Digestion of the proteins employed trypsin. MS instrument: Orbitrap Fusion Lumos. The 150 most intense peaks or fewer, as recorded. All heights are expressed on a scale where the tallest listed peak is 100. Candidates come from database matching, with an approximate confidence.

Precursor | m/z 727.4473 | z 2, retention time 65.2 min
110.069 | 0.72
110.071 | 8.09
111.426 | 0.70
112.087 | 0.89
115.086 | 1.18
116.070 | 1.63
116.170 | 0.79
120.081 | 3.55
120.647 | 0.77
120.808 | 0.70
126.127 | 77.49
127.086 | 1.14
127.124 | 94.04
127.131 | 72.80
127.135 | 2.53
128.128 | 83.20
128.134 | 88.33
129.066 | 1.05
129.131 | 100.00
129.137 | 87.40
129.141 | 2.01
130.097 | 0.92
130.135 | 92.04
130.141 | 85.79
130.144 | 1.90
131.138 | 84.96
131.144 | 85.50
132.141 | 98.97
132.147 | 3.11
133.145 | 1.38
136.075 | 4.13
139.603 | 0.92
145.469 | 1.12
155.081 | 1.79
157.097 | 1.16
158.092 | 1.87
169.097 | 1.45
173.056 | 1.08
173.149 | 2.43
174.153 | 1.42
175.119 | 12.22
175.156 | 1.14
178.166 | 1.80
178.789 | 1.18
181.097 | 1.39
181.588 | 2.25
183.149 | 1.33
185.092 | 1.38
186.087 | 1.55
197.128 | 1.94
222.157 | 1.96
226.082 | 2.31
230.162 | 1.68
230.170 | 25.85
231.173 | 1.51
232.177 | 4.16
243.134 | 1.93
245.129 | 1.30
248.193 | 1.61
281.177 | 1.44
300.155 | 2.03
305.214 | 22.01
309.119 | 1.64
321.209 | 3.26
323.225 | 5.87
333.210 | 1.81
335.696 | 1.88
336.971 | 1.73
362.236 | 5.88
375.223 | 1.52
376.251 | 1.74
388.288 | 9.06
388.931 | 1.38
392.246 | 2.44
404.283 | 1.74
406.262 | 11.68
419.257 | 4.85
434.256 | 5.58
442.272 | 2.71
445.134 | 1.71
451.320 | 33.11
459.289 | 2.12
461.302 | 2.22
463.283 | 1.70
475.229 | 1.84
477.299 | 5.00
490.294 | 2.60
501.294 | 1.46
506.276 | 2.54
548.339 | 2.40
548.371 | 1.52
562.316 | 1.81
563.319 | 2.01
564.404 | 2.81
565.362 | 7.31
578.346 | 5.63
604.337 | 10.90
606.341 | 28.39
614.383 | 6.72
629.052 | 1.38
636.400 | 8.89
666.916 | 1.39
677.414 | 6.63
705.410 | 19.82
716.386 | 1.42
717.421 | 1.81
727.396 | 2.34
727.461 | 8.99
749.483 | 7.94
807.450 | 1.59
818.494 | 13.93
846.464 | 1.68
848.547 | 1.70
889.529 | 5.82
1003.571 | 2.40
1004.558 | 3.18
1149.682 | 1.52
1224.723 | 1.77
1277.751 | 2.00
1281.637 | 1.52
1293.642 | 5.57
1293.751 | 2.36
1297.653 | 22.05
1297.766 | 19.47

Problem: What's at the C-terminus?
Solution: K = lysine.

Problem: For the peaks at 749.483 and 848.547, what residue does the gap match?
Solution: The difference is 99.064, which corresponds to valine (V), residue mass 99.068.

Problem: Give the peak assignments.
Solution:
451.320 → y1 +K[TMTpro]
565.362 → y2 +N
636.400 → y3 +A
749.483 → y4 +L
848.547 → y5 +V
406.262 → b1 +[TMTpro]-T
477.299 → b2 +A
606.341 → b3 +E
705.410 → b4 +V
818.494 → b5 +L
889.529 → b6 +A
1003.571 → b7 +N
548.339 → y2-NH3
459.289 → b2-H2O
578.346 → a3
677.414 → a4
300.155 → int AEV
305.214 → intact tag
126.127 → tag reporter
127.124 → tag reporter
127.131 → tag reporter
127.135 → tag reporter
128.128 → tag reporter
128.134 → tag reporter
129.131 → tag reporter
129.137 → tag reporter
129.141 → tag reporter
130.135 → tag reporter
130.141 → tag reporter
130.144 → tag reporter
131.138 → tag reporter
131.144 → tag reporter
132.141 → tag reporter
132.147 → tag reporter
133.145 → tag reporter

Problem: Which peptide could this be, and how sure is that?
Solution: [TMTpro]-TAEVLANK[TMTpro]
ID confidence: confident

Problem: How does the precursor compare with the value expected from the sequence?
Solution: The computed m/z is 727.4471; the error is therefore +0.2 ppm.

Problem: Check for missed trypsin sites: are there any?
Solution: The peptide contains none.

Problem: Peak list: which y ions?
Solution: y1, y2, y3, y4 and y5.